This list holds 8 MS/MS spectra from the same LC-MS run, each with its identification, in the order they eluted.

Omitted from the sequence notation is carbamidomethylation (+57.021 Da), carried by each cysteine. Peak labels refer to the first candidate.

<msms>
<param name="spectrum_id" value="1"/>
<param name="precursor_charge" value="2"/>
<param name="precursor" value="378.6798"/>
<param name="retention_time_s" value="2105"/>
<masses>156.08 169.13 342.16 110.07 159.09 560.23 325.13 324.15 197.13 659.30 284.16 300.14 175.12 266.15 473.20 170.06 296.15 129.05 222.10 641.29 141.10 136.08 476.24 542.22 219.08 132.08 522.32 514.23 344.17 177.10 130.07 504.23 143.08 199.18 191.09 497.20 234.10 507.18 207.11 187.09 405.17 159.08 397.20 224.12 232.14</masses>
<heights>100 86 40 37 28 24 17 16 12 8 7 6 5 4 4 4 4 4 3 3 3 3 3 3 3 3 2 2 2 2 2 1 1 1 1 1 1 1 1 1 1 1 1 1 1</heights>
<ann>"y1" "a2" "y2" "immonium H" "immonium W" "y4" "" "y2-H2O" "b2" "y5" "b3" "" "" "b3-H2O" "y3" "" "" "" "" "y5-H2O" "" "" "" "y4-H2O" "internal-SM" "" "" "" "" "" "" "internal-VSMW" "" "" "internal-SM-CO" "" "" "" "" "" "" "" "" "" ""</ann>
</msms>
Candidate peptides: {"PVSMWH": 0.98}

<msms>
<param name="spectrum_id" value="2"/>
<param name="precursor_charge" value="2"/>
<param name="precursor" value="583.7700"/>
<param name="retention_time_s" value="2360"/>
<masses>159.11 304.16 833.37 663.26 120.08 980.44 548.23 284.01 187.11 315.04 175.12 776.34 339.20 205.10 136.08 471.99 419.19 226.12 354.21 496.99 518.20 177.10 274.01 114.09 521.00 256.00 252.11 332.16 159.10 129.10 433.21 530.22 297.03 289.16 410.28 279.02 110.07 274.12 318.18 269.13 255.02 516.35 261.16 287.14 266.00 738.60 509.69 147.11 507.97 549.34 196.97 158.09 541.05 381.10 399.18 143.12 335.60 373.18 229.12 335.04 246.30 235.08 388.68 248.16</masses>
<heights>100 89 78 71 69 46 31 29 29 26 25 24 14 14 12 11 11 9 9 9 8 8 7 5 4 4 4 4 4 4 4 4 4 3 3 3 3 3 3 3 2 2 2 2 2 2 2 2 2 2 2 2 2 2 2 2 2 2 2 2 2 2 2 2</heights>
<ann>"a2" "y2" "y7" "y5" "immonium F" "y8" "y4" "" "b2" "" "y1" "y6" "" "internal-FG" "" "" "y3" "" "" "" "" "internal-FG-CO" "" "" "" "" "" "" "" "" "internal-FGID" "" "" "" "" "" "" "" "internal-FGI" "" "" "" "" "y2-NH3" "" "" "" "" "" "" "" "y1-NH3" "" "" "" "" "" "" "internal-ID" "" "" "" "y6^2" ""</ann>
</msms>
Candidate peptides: {"SVFGIDEDER": 0.99}

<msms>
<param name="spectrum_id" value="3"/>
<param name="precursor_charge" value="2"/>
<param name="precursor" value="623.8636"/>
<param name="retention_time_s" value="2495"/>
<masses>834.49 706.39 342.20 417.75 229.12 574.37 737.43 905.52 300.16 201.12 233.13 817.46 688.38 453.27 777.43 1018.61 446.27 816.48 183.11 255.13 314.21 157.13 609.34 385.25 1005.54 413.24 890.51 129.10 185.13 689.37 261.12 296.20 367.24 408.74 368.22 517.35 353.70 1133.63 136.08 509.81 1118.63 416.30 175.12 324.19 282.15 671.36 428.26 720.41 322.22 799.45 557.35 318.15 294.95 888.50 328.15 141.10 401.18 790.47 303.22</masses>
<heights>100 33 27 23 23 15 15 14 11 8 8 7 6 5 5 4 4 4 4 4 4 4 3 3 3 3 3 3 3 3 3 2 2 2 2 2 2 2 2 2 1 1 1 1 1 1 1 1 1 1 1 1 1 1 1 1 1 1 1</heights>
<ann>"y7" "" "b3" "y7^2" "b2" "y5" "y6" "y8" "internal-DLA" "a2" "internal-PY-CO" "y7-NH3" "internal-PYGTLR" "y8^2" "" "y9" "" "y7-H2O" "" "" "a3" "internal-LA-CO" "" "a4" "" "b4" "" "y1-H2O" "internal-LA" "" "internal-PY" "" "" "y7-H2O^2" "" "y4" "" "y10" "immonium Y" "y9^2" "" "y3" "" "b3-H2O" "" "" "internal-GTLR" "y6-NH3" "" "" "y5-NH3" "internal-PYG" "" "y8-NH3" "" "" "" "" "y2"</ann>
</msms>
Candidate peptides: {"LDLAPYGTLRK": 0.99}

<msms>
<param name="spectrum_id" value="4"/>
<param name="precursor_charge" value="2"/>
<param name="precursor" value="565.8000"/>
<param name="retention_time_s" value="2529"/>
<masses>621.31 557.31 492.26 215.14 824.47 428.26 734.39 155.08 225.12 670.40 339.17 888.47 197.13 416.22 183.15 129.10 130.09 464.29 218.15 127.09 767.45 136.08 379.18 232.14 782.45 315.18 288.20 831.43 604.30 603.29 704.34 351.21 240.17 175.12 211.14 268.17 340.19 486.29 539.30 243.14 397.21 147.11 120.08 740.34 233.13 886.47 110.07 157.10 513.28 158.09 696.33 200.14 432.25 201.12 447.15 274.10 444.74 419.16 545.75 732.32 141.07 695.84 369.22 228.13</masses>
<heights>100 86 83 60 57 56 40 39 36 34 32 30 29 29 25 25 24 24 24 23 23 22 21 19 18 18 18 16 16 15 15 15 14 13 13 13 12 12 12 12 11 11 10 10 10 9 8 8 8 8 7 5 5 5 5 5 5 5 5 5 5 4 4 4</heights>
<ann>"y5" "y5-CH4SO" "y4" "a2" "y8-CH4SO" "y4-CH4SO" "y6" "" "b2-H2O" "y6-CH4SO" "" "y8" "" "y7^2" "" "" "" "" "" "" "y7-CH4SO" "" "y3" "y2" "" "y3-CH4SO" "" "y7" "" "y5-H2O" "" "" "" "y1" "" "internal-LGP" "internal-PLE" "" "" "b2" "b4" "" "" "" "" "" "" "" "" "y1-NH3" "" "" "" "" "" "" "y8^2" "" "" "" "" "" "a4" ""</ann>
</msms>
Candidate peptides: {"ELGPLELM(ox)GR": 0.99}

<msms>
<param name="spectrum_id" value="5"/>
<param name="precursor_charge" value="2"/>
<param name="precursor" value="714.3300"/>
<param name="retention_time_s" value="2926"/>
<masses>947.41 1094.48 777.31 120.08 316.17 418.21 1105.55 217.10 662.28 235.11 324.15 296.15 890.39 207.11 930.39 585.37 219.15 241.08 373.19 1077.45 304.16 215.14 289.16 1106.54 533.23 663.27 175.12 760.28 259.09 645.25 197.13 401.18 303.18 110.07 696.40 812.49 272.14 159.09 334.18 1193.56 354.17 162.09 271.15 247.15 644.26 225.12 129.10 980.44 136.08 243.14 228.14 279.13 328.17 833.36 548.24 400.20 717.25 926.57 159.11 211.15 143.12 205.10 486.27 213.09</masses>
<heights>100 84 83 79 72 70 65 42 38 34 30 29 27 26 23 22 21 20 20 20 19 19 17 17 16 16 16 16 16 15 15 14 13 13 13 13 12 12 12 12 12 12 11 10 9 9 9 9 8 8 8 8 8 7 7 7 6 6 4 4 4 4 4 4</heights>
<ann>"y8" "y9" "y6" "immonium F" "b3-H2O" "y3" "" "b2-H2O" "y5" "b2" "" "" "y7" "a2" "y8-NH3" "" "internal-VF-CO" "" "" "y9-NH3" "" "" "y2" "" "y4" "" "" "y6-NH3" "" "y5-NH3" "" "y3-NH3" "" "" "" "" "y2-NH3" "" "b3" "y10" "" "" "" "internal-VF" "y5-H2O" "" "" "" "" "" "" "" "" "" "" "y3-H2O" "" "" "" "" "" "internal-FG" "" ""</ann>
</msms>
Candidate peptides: {"FSVFGIDEDERN": 0.99}

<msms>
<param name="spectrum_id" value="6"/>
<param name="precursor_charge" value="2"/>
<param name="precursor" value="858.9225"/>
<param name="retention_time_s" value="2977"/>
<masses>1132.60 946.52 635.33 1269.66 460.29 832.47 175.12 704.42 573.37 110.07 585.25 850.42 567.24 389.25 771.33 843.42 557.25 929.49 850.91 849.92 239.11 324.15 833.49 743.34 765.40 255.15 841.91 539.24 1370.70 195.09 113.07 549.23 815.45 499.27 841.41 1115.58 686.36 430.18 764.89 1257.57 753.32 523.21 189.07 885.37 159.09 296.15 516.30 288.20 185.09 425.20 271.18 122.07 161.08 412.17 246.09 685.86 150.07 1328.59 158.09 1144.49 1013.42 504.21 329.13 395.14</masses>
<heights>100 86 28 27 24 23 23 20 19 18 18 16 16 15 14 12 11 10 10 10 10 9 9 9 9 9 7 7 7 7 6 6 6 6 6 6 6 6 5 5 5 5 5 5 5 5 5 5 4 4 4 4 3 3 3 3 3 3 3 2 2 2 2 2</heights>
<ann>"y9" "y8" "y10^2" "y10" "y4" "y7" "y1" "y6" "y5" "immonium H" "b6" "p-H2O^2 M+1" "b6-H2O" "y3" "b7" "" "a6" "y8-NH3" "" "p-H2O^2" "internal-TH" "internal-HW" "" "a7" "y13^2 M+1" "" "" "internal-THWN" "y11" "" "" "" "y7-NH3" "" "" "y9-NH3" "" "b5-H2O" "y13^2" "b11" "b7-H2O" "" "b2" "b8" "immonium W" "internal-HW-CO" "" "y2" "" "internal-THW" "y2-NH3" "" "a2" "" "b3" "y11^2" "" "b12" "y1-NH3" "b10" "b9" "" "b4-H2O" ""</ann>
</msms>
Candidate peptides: {"GMGTTHWNQMLATLR": 0.99}

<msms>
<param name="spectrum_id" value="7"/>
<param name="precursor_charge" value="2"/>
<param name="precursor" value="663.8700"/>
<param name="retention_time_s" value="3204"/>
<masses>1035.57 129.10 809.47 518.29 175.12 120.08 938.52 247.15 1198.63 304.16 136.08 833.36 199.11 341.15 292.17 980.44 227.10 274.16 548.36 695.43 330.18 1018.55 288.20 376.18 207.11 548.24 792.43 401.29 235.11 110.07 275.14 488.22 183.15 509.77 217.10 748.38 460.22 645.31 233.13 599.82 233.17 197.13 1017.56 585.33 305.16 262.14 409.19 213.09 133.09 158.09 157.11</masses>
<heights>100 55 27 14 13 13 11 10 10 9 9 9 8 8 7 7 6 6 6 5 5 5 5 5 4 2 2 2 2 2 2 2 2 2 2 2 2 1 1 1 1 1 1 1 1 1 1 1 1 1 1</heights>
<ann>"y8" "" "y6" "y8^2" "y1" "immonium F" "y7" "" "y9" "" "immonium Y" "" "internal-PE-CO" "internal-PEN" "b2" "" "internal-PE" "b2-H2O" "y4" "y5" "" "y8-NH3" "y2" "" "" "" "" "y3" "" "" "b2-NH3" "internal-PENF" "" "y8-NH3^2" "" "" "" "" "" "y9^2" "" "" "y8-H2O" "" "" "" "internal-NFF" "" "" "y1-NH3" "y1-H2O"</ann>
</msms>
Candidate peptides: {"KYPENFFLLR": 0.90}

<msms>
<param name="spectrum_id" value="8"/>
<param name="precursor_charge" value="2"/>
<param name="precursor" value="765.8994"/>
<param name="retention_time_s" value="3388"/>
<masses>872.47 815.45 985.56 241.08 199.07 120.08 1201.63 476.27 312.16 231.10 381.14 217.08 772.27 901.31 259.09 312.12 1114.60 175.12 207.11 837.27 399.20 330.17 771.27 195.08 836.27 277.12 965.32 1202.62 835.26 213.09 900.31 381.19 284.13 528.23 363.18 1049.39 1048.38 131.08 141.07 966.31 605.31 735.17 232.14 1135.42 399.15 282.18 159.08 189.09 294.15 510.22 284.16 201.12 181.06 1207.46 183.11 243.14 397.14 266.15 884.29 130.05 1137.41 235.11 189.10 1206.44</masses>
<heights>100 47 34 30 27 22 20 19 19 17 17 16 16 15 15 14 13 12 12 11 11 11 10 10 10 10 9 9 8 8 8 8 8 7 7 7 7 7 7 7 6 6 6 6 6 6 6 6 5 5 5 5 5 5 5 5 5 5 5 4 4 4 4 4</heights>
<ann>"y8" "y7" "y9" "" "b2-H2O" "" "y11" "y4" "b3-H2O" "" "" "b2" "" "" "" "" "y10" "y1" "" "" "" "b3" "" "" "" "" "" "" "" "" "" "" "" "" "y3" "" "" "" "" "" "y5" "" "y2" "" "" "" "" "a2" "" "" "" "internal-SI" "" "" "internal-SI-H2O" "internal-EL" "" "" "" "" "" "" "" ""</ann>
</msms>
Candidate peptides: {"ESISELGPLELMGR": 0.99}

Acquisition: Sample from Homo sapiens. Fragmentation | HCD.